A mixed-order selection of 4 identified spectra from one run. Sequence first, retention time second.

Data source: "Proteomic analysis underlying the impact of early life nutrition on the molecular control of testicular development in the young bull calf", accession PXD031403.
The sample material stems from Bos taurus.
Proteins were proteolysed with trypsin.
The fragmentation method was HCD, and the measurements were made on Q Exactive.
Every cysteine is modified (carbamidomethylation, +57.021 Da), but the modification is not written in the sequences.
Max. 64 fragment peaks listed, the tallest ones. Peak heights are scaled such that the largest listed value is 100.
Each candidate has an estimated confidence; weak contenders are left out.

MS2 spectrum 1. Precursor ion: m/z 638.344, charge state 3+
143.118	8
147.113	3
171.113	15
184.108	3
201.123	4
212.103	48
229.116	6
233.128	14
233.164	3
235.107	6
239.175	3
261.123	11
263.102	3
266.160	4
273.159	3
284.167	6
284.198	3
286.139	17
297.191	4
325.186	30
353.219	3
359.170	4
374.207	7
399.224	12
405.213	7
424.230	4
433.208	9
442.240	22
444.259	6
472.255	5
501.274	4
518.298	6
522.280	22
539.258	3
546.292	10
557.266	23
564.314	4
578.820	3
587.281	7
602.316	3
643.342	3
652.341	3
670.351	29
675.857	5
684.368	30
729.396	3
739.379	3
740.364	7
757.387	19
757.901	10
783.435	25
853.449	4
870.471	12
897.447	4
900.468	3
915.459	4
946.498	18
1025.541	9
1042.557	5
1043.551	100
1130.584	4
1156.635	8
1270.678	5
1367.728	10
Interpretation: LGLDFPNLPYLIDGTHK (99%)
Fragment annotation:
147.113 y1 +K
442.240 y4 +GTH
557.266 y5 +D
670.351 y6 +I
783.435 y7 +L
946.498 y8 +Y
1043.551 y9 +P
522.280 y9++
1156.635 y10 +L
578.820 y10++
1270.678 y11 +N
1367.728 y12 +P
684.368 y12++
757.901 y13++ +F
900.468 y16++ +GLD
171.113 b2 +LG
284.198 b3 +L
399.224 b4 +D
546.292 b5 +F
643.342 b6 +P
757.387 b7 +N
870.471 b8 +L
1130.584 b10 +PY
266.160 y2-H2O
184.108 y3-H2O++
424.230 y4-H2O
539.258 y5-H2O
652.341 y6-H2O
1025.541 y9-H2O
675.857 y12-NH3++
739.379 b7-H2O
740.364 b7-NH3
853.449 b8-NH3
143.118 a2
518.298 a5
729.396 a7
201.123 internal LD-CO
212.103 internal PN
229.116 internal LD
233.128 internal PY-CO
235.107 internal DF-CO
261.123 internal PY
263.102 internal DF
286.139 internal GLD
325.186 internal PNL
359.170 internal FPN
374.207 internal LPY
433.208 internal GLDF
472.255 internal FPNL
602.316 internal PYLID
tR = 99.1 min

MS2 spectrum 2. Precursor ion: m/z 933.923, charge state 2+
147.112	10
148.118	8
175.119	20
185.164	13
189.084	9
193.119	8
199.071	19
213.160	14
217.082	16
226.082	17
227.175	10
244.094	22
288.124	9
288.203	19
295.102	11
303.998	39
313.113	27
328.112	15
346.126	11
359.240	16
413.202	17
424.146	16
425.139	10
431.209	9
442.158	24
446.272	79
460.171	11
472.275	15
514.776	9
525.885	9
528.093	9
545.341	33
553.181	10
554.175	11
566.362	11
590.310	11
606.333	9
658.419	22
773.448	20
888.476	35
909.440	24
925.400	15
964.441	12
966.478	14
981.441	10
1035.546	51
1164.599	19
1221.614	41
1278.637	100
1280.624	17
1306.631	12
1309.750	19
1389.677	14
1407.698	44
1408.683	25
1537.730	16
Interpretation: ENSEEGGEFDDLVSALR (99%)
Fragment annotation:
175.119 y1 +R
288.203 y2 +L
359.240 y3 +A
446.272 y4 +S
545.341 y5 +V
658.419 y6 +L
773.448 y7 +D
888.476 y8 +D
1035.546 y9 +F
1164.599 y10 +E
1221.614 y11 +G
1278.637 y12 +G
1407.698 y13 +E
244.094 b2 +EN
460.171 b4 +SE
1389.677 y13-H2O
226.082 b2-H2O
313.113 b3-H2O
442.158 b4-H2O
925.400 precursor-NH3++
185.164 internal LV-CO
199.071 internal SE-H2O
213.160 internal LV
217.082 internal SE
328.112 internal SEE-H2O
346.126 internal SEE
tR = 91.2 min

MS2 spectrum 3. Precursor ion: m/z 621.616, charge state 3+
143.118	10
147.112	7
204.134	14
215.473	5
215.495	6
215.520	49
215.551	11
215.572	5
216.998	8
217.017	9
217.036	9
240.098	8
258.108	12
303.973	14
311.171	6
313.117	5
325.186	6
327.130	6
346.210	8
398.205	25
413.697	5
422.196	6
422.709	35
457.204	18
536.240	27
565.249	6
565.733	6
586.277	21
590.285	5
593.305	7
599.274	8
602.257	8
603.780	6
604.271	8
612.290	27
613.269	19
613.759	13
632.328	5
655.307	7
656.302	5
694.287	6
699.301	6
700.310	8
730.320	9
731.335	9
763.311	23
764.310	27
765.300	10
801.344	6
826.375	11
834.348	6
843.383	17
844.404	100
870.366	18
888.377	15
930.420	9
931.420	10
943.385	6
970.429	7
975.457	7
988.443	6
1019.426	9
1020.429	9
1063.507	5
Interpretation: ERNSDQASMPDNTAAQK (99%)
Fragment annotation:
147.112 y1 +K
346.210 y3 +AQ
632.328 y6 +NTA
844.404 y8 +PD
422.709 y8++
975.457 y9 +M
602.257 b5
730.320 b6 +Q
801.344 b7 +A
888.377 b8 +S
1019.426 b9 +M
870.366 b8-H2O
327.130 internal PDN
1020.429 b9 13C
tR = 19.2 min

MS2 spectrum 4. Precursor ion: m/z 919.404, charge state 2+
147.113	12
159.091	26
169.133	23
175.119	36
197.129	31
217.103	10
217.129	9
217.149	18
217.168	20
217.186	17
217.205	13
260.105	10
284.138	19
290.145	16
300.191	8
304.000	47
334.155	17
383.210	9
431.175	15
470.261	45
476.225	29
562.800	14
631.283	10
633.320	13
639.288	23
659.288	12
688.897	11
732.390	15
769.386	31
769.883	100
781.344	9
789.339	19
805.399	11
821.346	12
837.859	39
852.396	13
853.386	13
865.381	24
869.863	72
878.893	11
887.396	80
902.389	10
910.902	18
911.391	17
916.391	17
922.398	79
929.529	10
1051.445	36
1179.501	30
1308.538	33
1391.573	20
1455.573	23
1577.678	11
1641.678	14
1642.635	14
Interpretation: VPWM(+15.99)EQEGPEYWDR (90%)
Fragment annotation:
175.119 y1 +R
290.145 y2 +D
476.225 y3 +W
639.288 y4 +Y
865.381 y6 +PE
922.398 y7 +G
1051.445 y8 +E
1179.501 y9 +Q
1308.538 y10 +E
1455.573 y11 +M(+15.99)
1641.678 y12 +W
821.346 y12++
869.863 y13++ +P
197.129 b2 +VP
383.210 b3 +W
659.288 b5 +M(+15.99)E
916.391 b7 +QE
789.339 y12-CH4SO++
837.859 y13-CH4SO++
169.133 a2
887.396 precursor-CH4SO++
284.138 internal PW
431.175 internal PWM(+15.99)
159.091 imm. W
tR = 69.3 min